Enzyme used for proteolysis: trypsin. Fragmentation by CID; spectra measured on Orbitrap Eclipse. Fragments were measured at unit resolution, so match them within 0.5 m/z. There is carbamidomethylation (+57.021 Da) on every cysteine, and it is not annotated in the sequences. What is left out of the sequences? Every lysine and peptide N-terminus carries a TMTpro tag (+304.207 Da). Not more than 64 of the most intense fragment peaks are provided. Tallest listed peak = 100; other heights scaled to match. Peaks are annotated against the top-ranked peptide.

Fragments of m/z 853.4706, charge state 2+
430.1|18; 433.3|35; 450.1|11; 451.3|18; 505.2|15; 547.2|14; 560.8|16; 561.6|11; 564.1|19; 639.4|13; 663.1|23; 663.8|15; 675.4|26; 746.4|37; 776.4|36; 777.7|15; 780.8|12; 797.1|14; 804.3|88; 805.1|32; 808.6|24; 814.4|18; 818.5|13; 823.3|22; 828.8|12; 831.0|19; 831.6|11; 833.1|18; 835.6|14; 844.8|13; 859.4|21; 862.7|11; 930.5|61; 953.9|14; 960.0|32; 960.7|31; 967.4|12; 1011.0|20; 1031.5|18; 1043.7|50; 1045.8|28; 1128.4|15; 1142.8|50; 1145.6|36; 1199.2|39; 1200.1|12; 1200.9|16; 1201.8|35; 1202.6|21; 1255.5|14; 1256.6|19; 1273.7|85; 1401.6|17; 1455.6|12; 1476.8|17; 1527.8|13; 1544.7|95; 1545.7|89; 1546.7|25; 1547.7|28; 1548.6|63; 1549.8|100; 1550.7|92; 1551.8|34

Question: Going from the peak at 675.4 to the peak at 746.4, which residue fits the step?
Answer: The gap is 71.0, which matches alanine (A), residue mass 71.0.

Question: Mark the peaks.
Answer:
mz,ion
776.4,y7
960.7,y9
1031.5,y10
1145.6,y11
1273.7,y12
433.3,b1
675.4,b3
746.4,b4
859.4,b5
930.5,b6
1043.7,b7
1142.8,b8
547.2,y5-NH3
831.6,a5
1256.6,b9 or y12-NH3

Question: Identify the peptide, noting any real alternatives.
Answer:
#1 QQNALAIVNSGMR | firm

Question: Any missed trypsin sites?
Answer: None.